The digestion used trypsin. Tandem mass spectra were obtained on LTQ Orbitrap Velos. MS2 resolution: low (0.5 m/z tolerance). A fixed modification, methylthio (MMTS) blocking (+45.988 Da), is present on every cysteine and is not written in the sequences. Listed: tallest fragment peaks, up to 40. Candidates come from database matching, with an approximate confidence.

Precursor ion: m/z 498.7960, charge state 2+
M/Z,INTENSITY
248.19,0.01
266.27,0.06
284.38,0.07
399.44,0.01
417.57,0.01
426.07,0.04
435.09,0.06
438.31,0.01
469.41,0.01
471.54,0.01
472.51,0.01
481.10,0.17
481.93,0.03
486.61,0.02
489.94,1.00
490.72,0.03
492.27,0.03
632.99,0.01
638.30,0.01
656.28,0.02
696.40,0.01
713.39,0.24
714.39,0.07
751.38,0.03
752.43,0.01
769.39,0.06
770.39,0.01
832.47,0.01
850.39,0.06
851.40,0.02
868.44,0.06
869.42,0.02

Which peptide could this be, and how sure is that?
KVIKEDHK [confident]

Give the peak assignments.
y2-H2O at 266.27, precursor-H2O^2+ at 489.94, b6 at 713.39, b6 isotope at 714.39, y6-H2O at 751.38, y6 at 769.39, y6 isotope at 770.39, y7 at 868.44, y7 isotope at 869.42

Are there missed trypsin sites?
Number missed: 2, directly after K1 and K4.

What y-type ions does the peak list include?
y6 and y7.